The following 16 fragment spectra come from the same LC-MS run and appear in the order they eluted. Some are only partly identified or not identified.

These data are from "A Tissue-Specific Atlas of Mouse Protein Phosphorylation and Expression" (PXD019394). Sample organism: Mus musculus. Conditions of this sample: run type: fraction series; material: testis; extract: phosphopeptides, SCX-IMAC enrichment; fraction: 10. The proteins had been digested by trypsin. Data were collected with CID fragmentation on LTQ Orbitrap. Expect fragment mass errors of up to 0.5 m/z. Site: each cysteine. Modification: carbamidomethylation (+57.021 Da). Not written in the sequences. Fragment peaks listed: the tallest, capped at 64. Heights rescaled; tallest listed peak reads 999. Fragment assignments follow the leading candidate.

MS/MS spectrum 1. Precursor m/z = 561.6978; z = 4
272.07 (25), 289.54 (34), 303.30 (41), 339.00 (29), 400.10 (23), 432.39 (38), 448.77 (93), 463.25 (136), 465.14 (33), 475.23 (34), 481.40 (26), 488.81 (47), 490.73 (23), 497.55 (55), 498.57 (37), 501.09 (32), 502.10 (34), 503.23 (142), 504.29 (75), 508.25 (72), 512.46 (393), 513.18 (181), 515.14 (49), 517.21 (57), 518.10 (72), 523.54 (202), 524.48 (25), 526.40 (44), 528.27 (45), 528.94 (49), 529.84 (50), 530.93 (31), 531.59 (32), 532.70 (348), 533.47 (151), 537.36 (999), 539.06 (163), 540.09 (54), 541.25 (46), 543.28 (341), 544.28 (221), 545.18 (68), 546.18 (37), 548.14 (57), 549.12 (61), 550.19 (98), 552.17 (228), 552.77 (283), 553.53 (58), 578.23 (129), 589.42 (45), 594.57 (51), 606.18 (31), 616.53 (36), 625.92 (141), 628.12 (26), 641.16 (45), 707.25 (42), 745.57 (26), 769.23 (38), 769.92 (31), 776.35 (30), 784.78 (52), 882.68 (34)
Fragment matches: 303.30: y(2) | 463.25: y(3) | 578.23: y(4) | 707.25: y(5) | 625.92: y(10) 2+ | 641.16: b(5) | 552.17: y(9)-H2O 2+ | 543.28: b(5)-H3PO4 | 448.77: b(8)-H3PO4 2+ | 784.78: b(14)-H3PO4 2+ | 513.18: b(9)-H3PO4 2+ or b(13) 3+ | 537.36: parent-H3PO4 4+
Top hit: TKS(ph)DES(ph)GEEKNGDEDCQR, probability 55%; else T(ph)KSDES(ph)GEEKNGDEDCQR, probability 40%
These differ only in where the modification sits.

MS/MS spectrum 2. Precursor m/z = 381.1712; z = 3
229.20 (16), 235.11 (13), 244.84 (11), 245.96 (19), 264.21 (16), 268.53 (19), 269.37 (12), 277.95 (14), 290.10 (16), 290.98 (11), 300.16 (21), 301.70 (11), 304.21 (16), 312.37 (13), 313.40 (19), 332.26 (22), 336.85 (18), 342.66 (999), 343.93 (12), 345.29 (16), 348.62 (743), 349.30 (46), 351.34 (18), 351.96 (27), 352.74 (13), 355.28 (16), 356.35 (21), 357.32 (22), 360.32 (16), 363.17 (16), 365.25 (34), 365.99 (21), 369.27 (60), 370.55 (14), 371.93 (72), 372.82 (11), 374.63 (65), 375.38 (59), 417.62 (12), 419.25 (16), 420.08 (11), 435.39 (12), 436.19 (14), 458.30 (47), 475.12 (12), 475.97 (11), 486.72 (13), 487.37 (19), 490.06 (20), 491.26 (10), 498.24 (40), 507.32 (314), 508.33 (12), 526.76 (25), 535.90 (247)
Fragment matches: 507.32: y(8) 2+ | 535.90: y(9) 2+ | 458.30: y(8)-H3PO4 2+ | 348.62: parent-H3PO4 3+
Top hit: AGSRLS(ph)AEDR, probability 90%; else AGS(ph)RLSAEDR, probability 10%
These differ only in where the modification sits.

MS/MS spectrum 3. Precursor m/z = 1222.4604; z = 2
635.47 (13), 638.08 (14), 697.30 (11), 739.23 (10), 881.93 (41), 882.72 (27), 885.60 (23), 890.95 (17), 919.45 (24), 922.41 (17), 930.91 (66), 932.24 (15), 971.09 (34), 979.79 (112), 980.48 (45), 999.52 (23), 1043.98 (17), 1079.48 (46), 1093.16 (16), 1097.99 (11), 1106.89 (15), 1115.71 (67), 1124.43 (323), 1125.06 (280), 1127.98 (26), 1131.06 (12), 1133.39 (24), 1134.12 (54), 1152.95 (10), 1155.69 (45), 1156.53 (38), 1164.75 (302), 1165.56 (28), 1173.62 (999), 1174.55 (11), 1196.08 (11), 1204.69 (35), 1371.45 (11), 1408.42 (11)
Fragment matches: 1079.48: y(8) | 979.79: y(16) 2+ | 697.30: y(6)-H3PO4 | 930.91: y(16)-H3PO4 2+ | 1173.62: parent-H3PO4 2+
Top hit: LQEDGCSSDEEDRKGS(ph)TS(ph)QR, probability 10%; else LQEDGCS(ph)S(ph)DEEDRKGSTSQR, probability 10%; else LQEDGCS(ph)SDEEDRKGSTS(ph)QR, probability 5%; else LQEDGCS(ph)SDEEDRKGS(ph)TSQR, probability 5%
These differ only in where the modification sits.

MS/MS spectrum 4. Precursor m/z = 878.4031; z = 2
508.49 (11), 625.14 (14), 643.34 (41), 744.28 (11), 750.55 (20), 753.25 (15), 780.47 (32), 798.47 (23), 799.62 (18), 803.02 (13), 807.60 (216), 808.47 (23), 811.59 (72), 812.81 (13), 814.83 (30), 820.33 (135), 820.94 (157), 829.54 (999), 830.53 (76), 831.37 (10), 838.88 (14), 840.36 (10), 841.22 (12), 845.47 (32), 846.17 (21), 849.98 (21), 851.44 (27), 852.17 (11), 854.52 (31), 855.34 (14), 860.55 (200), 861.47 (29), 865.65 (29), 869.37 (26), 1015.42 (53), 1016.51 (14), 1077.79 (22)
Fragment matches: 750.55: y(15)-H3PO4 2+ | 820.33: b(8)-H2O | 1015.42: b(11)-H3PO4 | 829.54: parent-H3PO4 2+ | 869.37: parent-H2O 2+ | 1016.51: b(11)-H3PO4 M+1
Top hit: TGSVQTS(ph)PSSTPGTGRR, probability 35%; else TGS(ph)VQTSPSSTPGTGRR, probability 25%; else TGSVQTSPSST(ph)PGTGRR, probability 10%; else TGSVQTSPSS(ph)TPGTGRR, probability 5%
These differ only in where the modification sits.

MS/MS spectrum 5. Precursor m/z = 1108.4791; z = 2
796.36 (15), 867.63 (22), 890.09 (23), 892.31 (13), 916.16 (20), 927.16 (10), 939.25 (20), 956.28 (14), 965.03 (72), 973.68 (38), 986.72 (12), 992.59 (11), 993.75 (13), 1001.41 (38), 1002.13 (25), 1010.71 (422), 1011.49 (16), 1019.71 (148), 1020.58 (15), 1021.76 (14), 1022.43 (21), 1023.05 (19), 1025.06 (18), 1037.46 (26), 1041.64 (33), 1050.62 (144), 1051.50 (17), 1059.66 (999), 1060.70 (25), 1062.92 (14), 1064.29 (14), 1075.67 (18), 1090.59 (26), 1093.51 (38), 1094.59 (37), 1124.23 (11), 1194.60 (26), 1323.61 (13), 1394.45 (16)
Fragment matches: 867.63: y(8) | 1093.51: y(10) | 1194.60: y(11) | 890.09: y(17)-H3PO4 2+ | 1059.66: parent-H3PO4 2+
Top hit: TAS(ph)EGS(ph)EAETPEAPKQPAKK, probability 50%; else T(ph)ASEGS(ph)EAETPEAPKQPAKK, probability 20%; else TAS(ph)EGSEAET(ph)PEAPKQPAKK, probability 10%; else T(ph)AS(ph)EGSEAETPEAPKQPAKK, probability 5%
These differ only in where the modification sits.

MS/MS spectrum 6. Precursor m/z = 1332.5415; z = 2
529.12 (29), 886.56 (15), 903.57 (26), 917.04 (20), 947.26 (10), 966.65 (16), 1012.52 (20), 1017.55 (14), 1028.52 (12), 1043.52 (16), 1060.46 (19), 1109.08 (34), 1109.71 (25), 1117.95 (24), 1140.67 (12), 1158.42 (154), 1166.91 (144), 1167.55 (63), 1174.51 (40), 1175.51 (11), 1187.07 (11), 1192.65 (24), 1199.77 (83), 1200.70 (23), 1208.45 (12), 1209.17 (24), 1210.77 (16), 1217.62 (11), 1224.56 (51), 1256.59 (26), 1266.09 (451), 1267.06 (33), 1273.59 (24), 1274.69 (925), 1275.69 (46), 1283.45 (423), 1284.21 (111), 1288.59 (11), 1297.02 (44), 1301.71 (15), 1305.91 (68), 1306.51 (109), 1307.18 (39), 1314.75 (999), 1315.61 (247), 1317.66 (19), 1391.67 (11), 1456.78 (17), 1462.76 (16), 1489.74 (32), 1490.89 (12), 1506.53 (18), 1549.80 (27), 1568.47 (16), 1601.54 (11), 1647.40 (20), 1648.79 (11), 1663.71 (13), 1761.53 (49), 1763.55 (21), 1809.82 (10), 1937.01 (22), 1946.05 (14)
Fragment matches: 1158.42: y(10) | 1273.59: y(11) | 1166.91: y(21) 2+ | 1224.56: y(22) 2+ | 903.57: b(8) | 1060.46: y(10)-H3PO4 | 1256.59: y(11)-NH3 | 1549.80: y(15)-H3PO4 | 1663.71: y(16)-H3PO4 | 1117.95: y(21)-H3PO4 2+ | 1946.05: b(18)-H3PO4 | 1283.45: parent-H3PO4 2+
Top hit: ESDTKNEVNGTSEDIKS(ph)EGDTQSN, probability 40%; else ESDTKNEVNGTSEDIKSEGDT(ph)QSN, probability 30%; else ESDTKNEVNGTSEDIKSEGDTQS(ph)N, probability 25%
These differ only in where the modification sits.

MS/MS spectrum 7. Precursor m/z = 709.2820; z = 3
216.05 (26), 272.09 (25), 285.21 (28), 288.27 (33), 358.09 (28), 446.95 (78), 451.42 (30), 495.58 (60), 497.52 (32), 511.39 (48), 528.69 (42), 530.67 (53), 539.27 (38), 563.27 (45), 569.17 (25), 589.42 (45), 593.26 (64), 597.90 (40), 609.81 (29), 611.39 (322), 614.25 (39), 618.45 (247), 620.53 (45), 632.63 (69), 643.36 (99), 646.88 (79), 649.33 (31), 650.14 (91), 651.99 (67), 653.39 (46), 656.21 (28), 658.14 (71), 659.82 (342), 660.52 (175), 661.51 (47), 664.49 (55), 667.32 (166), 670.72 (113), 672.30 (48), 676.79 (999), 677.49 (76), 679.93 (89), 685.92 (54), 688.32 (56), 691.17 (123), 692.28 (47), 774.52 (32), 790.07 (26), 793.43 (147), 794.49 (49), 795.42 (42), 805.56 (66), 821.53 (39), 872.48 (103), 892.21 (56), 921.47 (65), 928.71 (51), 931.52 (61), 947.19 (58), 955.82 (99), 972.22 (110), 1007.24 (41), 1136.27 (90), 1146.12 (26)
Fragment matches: 793.43: y(7) | 1136.27: y(10) | 872.48: y(15) 2+ | 955.82: y(16) 2+ | 216.05: b(2) | 667.32: b(11) 2+ | 285.21: b(3)-H3PO4 | 972.22: b(8)-H2O | 511.39: b(9)-H3PO4 2+ | 618.45: b(11)-H3PO4 2+ | 646.88: b(12)-H3PO4 2+ | 676.79: parent-H3PO4 3+ | 794.49: y(7) M+1
Top hit: SKS(ph)GRS(ph)LNEDVGEEDSEK, probability 75%; else S(ph)KSGRS(ph)LNEDVGEEDSEK, probability 10%
These differ only in where the modification sits.

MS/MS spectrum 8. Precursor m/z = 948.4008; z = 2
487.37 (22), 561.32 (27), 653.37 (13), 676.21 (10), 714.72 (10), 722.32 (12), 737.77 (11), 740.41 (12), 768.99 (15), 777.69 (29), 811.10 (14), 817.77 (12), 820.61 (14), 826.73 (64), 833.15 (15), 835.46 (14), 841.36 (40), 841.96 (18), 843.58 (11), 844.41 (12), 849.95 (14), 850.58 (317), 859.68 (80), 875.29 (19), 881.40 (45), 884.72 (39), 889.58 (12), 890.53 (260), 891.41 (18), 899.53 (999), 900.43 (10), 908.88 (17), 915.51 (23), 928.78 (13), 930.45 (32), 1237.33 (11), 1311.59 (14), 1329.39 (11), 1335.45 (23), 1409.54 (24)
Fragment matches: 561.32: y(5) | 487.37: b(4) | 1335.45: b(11) | 1311.59: y(12)-H3PO4 | 653.37: b(6)-H3PO4 | 740.41: b(7)-H3PO4 | 899.53: parent-H3PO4 2+
Top hit: WGSRPS(ph)SS(ph)KSDTALEK, probability 35%; else WGSRPSS(ph)S(ph)KSDTALEK, probability 25%; else WGSRPS(ph)S(ph)SKSDTALEK, probability 15%; else WGSRPS(ph)SSKS(ph)DTALEK, probability 5%
These differ only in where the modification sits.

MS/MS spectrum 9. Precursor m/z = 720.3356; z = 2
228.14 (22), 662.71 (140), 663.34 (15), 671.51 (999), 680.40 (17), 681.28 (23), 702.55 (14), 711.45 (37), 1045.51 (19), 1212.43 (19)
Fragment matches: 1045.51: y(9) | 228.14: b(2) | 671.51: parent-H3PO4 2+ | 711.45: parent-H2O 2+
Top hit: RAS(ph)NQELTEVGR, probability 55%; else RASNQELT(ph)EVGR, probability 5%
These differ only in where the modification sits.

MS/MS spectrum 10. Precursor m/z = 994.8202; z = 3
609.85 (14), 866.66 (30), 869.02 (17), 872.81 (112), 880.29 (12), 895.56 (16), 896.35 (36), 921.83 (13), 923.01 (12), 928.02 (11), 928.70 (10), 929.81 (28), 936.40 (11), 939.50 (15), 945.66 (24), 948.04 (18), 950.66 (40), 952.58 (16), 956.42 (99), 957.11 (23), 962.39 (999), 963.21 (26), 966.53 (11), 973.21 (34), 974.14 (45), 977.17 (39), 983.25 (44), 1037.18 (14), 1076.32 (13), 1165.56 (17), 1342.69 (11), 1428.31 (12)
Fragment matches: 896.35: y(18) 2+ | 872.81: y(26) 3+ | 939.50: b(9)-H3PO4 | 962.39: parent-H3PO4 3+
Top hit: TVS(ph)PSTIRDGPSSAPATPTKAPYSPTTSK, probability 40%; else TVSPS(ph)TIRDGPSSAPATPTKAPYSPTTSK, probability 5%
These differ only in where the modification sits.

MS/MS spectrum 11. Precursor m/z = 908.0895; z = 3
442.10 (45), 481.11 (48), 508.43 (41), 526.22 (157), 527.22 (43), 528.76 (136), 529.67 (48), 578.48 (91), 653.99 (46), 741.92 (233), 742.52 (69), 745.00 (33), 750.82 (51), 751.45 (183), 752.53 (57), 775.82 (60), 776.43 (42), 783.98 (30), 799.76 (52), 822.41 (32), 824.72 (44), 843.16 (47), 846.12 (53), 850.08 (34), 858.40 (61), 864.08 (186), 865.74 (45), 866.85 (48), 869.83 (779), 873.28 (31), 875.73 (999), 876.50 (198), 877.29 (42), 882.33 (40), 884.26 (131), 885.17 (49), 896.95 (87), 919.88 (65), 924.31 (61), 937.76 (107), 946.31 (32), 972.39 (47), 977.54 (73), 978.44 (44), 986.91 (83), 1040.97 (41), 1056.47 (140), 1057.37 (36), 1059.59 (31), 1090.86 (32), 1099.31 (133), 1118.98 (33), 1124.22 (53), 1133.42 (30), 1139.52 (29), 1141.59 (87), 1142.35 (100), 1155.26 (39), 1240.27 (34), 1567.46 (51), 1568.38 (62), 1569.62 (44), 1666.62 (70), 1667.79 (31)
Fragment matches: 526.22: y(5) | 751.45: y(8) | 822.41: y(9) | 1056.47: y(11) | 528.76: y(11) 2+ | 741.92: y(15) 2+ | 924.31: y(18) 2+ | 442.10: b(4) | 972.39: b(9) | 1567.46: b(14) | 1666.62: b(15) | 882.33: b(16) 2+ | 986.91: b(18) 2+ | 1099.31: b(21) 2+ | 866.85: y(17)-H2O 2+ | 869.83: y(25)-H2O 3+ | 1142.35: b(11)-H3PO4 | 873.28: b(16)-H2O 2+ | 937.76: b(18)-H3PO4 2+ | 578.48: y(12) 2+ or y(17)-H2O 3+ | 875.73: parent-H3PO4 3+ | 527.22: y(5) M+1 | 752.53: y(8) M+1 | 1057.37: y(11) M+1 | 1568.38: b(14) M+1 | 1667.79: b(15) M+1
Top hit: PNDDTFGKPST(ph)PTEVPHAPGAPPQGK, probability 60%; else PNDDTFGKPS(ph)TPTEVPHAPGAPPQGK, probability 30%; else PNDDT(ph)FGKPSTPTEVPHAPGAPPQGK, probability 5%
These differ only in where the modification sits.

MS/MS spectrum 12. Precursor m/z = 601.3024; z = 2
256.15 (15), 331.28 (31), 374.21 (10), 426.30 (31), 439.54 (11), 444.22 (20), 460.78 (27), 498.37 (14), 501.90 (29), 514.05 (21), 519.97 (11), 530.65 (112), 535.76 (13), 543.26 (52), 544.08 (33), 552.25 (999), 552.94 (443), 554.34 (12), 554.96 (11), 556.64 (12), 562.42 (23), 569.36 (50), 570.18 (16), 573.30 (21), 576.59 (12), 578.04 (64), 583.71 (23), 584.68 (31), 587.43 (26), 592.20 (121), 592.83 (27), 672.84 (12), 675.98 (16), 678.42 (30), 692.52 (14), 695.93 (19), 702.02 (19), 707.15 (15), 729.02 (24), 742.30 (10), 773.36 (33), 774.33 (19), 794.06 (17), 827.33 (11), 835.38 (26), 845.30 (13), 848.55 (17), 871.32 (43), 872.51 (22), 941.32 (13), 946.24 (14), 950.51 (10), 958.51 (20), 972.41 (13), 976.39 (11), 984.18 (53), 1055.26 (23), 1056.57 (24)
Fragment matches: none
Top hit: no peptide assigned

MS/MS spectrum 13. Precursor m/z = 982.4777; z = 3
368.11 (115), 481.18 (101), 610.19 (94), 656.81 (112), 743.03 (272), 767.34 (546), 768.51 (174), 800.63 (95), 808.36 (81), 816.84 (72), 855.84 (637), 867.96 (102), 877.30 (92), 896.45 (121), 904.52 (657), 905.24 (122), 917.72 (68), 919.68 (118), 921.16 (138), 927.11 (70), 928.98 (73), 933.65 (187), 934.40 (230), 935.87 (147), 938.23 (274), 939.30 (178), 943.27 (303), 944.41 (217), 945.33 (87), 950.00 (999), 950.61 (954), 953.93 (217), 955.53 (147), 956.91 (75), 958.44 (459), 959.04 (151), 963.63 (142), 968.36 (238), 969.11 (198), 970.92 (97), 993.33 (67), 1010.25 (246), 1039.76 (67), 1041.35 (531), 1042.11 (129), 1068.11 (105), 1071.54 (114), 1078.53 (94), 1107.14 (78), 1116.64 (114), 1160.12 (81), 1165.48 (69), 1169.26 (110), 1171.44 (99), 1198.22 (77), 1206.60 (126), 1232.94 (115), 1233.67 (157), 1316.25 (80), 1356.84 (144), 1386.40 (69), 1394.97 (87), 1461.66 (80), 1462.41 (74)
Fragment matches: 767.34: y(7) | 934.40: y(8) | 743.03: y(13) 2+ | 855.84: y(15) 2+ | 904.52: y(16) 2+ | 968.36: y(17) 2+ | 1039.76: y(19) 2+ | 1232.94: y(22) 2+ | 368.11: b(3) | 481.18: b(4) | 610.19: b(5) | 1010.25: b(9) | 1461.66: b(13) | 956.91: b(17) 2+ | 1356.84: b(24) 2+ | 919.68: y(17)-H3PO4 2+ | 993.33: b(9)-NH3 | 1041.35: b(19)-H3PO4 2+ | 950.00: parent-H3PO4 3+ | 768.51: y(7) M+1
Top hit: (pyro)-QQQLEEEAAKPPEPEKPVS(ph)PPPIESK, probability 99%

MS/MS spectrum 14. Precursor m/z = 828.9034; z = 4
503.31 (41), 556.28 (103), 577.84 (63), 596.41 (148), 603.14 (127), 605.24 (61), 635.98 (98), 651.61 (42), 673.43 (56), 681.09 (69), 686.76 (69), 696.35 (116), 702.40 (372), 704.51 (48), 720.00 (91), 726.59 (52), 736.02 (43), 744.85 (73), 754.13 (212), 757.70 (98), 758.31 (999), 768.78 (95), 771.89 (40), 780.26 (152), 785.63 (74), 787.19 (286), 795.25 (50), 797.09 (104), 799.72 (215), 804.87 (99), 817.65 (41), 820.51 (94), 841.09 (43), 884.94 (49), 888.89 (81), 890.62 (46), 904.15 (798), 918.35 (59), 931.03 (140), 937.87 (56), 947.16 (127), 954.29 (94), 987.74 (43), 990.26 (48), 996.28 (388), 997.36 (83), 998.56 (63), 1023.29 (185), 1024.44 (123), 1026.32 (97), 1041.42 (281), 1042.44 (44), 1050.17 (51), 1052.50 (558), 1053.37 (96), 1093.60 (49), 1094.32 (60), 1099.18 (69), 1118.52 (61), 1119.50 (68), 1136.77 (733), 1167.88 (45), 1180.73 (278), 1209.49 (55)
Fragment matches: 702.40: y(6) | 904.15: y(16) 2+ | 1052.50: y(19) 2+ | 1136.77: y(21) 2+ | 758.31: y(21) 3+ | 787.19: y(22) 3+ | 954.29: b(8) | 1041.42: b(9) | 1209.49: b(11) | 937.87: b(18) 2+ | 556.28: b(11)-H3PO4 2+ | 888.89: b(18)-H3PO4 2+ | 603.14: y(5) or y(16) 3+ | 754.13: b(6) or b(14) 2+ | 1042.44: b(9) M+1
Top hit: RTVS(ph)ETSLSPAPSLPEAAQRPEEPVPEAMR, probability 30%; else RTVSETS(ph)LSPAPSLPEAAQRPEEPVPEAMR, probability 25%; else RT(ph)VSETSLSPAPSLPEAAQRPEEPVPEAMR, probability 15%; else RTVSETSLS(ph)PAPSLPEAAQRPEEPVPEAMR, probability 10%
These differ only in where the modification sits.

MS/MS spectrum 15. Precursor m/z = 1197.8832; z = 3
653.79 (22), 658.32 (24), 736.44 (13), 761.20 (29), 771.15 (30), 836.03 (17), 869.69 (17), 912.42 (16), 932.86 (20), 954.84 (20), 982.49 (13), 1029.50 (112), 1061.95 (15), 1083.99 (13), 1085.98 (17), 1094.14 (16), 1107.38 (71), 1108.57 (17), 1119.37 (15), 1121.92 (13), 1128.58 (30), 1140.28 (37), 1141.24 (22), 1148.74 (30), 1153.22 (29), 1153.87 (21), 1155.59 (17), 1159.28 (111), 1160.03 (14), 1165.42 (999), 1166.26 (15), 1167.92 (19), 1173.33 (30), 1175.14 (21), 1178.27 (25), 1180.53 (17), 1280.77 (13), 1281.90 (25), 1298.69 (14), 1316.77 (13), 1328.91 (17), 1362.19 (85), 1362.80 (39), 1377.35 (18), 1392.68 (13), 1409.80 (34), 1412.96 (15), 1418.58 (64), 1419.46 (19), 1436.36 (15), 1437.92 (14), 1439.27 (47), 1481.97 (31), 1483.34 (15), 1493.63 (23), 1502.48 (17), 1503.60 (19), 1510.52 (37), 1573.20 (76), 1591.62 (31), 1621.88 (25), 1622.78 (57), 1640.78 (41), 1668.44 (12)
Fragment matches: 1029.50: y(19) 2+ | 1362.19: y(25) 2+ | 1418.58: y(26) 2+ | 1640.78: y(30) 2+ | 1591.62: b(15) | 1409.80: y(26)-H2O 2+ | 1481.97: y(28)-H3PO4 2+ | 1510.52: y(29)-H3PO4 2+ | 658.32: b(7)-H3PO4 | 1573.20: b(30)-H3PO4 2+ | 1165.42: parent-H3PO4 3+
Top hit: SSHYGGS(ph)LPNVNQIGCGLAEFQSPLHSPLDSSR, probability 70%; else SS(ph)HYGGSLPNVNQIGCGLAEFQSPLHSPLDSSR, probability 15%; else S(ph)SHYGGSLPNVNQIGCGLAEFQSPLHSPLDSSR, probability 10%
These differ only in where the modification sits.

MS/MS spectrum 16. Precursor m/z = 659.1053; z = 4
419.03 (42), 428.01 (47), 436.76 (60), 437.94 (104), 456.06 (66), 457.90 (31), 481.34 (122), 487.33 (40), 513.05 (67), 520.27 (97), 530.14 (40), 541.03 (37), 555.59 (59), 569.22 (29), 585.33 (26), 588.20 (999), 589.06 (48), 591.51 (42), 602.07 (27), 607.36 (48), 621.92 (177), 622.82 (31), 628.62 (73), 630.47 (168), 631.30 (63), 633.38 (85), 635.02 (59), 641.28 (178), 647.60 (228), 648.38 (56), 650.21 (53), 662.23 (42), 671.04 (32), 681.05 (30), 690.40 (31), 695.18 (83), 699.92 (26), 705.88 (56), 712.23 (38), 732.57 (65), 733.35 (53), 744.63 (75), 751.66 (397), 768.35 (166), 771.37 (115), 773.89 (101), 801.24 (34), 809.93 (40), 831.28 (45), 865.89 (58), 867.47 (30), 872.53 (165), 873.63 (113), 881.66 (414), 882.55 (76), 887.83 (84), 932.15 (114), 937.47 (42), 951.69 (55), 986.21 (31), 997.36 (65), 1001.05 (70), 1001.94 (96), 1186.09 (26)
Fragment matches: 520.27: y(4) | 633.38: y(5) | 732.57: y(6) | 768.35: y(13) 2+ | 881.66: y(15) 2+ | 588.20: y(15) 3+ | 932.15: y(16) 2+ | 621.92: y(16) 3+ | 773.89: y(20) 3+ | 771.37: b(7) | 872.53: b(8) | 887.83: b(16) 2+ | 1001.05: b(18) 2+ | 641.28: b(6)-NH3 or b(12)-H3PO4 2+ | 873.63: b(8) M+1
Top hit: GEKPFVLTPELS(ph)PGKLQVLPFEK, probability 99%